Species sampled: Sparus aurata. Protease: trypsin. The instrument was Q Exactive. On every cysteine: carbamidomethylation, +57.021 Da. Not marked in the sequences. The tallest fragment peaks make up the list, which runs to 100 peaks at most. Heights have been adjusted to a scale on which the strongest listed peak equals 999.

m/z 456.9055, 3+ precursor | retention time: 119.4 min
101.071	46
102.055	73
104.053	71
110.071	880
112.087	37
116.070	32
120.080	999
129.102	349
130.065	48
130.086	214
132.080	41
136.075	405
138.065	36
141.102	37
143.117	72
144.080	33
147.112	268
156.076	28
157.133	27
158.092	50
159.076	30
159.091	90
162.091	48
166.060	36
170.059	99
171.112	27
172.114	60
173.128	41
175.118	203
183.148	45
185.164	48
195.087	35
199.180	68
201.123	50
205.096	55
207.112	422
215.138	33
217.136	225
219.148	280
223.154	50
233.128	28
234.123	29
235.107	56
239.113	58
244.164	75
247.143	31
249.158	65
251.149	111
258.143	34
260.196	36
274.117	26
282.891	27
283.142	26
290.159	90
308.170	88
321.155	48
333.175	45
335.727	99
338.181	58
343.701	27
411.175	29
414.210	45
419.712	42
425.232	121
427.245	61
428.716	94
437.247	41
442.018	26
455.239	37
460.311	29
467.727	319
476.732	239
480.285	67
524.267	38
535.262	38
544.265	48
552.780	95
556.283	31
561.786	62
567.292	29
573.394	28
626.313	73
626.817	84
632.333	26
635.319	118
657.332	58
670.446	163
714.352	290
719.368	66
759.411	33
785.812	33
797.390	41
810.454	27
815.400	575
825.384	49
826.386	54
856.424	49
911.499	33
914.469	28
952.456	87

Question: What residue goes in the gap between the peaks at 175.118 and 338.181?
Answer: The gap is 163.063, which matches tyrosine (Y), residue mass 163.063.

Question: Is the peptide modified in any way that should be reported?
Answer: No modification to report.

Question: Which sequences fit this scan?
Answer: VFGLHTGGYVYR
Match confidence: very high

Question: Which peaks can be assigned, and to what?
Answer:
120.080 → F immonium
110.071 → H immonium
815.400 → y_7
136.075 → Y immonium
467.727 → y_8-18^2
714.352 → y_6
219.148 → a_2
476.732 → y_8^2
175.118 → y_1
635.319 → y_11^2
251.149 → int LH
552.780 → y_10-18^2
308.170 → int GLH
952.456 → y_8
626.817 → y_11-18^2+i
626.313 → y_11-18^2
143.117 → int GL-28
561.786 → y_10^2
239.113 → int HT
338.181 → y_2
657.332 → y_5
205.096 → int FG
158.092 → y_1-17
223.154 → int LH-28
321.155 → y_2-17
437.247 → y_3
797.390 → y_7-18
524.267 → y_9-18^2
112.087 → R-17 immonium
455.239 → int FGLH
247.143 → b_2
159.076 → int TG
171.112 → int GL

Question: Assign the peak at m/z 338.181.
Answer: At m/z 338.181: y_2, corresponding to the last 2 residues (YR), charge 1+.